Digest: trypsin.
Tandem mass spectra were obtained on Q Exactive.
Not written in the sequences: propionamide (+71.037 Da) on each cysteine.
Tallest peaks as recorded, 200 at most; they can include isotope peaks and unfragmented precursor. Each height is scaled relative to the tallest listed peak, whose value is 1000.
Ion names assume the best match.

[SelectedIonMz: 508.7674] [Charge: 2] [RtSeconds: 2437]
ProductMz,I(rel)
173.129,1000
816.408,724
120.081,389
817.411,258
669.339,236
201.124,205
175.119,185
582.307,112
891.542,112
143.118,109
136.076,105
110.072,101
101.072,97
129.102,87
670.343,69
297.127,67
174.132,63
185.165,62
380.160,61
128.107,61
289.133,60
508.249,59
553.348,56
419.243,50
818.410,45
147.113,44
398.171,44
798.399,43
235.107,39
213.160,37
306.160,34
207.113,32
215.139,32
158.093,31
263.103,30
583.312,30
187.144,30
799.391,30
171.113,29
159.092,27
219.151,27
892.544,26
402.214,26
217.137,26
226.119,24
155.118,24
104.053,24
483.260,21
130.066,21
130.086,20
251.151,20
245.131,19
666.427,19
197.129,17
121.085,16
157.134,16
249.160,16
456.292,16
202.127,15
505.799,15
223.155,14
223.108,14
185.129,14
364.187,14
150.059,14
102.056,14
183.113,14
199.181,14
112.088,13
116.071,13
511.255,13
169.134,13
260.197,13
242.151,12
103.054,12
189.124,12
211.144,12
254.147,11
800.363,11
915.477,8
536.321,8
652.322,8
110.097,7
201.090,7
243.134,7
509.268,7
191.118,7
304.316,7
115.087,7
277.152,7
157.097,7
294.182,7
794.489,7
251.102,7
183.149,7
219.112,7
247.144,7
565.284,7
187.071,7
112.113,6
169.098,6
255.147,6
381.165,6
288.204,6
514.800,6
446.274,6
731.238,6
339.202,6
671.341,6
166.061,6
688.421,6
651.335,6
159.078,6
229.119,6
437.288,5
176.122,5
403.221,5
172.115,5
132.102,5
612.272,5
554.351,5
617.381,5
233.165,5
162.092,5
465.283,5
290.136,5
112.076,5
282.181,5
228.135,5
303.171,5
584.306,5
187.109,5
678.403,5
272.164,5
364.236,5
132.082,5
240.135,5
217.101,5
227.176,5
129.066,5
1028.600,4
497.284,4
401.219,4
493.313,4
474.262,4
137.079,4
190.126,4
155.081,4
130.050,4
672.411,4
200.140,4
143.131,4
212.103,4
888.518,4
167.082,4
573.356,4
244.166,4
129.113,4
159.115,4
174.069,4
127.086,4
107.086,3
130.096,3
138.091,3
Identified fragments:
- 104.053: imm M
- 112.088: imm R-NH3
- 120.081: imm F
- 121.085: imm F isotope
- 129.113: imm R
- 136.076: imm Y
- 137.079: imm Y isotope
- 158.093: y1-NH3
- 173.129: a2
- 174.132: a2 isotope
- 175.119: y1
- 176.122: y1 isotope
- 183.113: b2-H2O
- 201.124: b2
- 202.127: b2 isotope
- 207.113: int(FS-CO)
- 217.137: int(IM-CO)
- 219.151: int(VF-CO)
- 223.108: int(SY-CO)
- 235.107: int(FS)
- 245.131: int(IM)
- 247.144: int(VF)
- 251.102: int(SY)
- 289.133: y2-NH3
- 290.136: y2-NH3 isotope
- 306.160: y2
- 364.187: int(SYI)
- 380.160: int(FSY-H2O)
- 381.165: int(FSY-H2O) isotope
- 398.171: int(FSY)
- 402.214: y3-NH3
- 403.221: y3-NH3 isotope
- 419.243: y3
- 511.255: int(FSYI)
- 565.284: y4-NH3
- 582.307: y4
- 583.312: y4 isotope
- 651.335: y5-H2O
- 669.339: y5
- 670.343: y5 isotope
- 671.341: y5 2nd isotope
- 798.399: y6-H2O
- 816.408: y6
- 817.411: y6 isotope
- 818.410: y6 2nd isotope
- 915.477: y7
Call: TVFSYIMR (confidence 0.99)
PTMs: none
Monoisotopic mass: 1015.5161 Da
Matched intensity: 68%
Backbone bonds with an ion: 7 of 7
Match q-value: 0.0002
Measured neutral mass: 1015.520 Da
Further peaks fit a co-eluting peptide: GLTLLHPQIPPALR (3+), giving b2 171.113, y2 288.204, y4 456.292, y5 553.348, y6 666.427, y7 794.489, y8 891.542, y9 1028.600